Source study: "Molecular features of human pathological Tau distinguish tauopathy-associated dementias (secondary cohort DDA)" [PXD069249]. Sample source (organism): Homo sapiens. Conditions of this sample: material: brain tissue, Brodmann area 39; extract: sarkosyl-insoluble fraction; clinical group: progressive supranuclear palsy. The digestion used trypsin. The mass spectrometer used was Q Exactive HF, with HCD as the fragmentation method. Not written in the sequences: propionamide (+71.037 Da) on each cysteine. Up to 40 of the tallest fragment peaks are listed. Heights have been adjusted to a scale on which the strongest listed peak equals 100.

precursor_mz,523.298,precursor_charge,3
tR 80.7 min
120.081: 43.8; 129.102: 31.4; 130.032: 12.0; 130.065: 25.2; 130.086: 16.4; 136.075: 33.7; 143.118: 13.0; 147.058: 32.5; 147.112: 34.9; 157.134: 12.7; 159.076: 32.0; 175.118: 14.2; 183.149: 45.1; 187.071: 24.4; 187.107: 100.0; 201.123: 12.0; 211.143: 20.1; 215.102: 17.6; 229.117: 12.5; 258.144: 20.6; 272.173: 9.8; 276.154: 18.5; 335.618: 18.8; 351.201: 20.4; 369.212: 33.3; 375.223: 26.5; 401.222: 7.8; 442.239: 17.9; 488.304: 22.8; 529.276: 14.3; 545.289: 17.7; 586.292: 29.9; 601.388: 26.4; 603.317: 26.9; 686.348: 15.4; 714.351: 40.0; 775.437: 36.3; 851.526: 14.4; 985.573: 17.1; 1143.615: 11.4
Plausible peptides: {"DVPLGTPLCIIVEK": 0.99}
Elemental formula: C71H122N16O21S
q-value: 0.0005
Protein: Dihydrolipoyllysine-residue acetyltransferase component of pyruvate dehydrogenase complex, mitochondrial (DLAT, P10515)
Protein positions: 283-296
Neutral mass: 1566.872 Da
Order taken from the database: D1-V2, P3-T6, P7-L8
Peak annotations: y1-H2O = 129.102; y1-NH3 = 130.086; y1 = 147.112; a2 = 187.107; b2 = 215.102; y2-H2O = 258.144; y2 = 276.154; internal PLGT = 369.212; y3 = 375.223; internal LCI = 401.222; y4 = 488.304; y5 = 601.388; y6 = 775.437; y8 = 985.573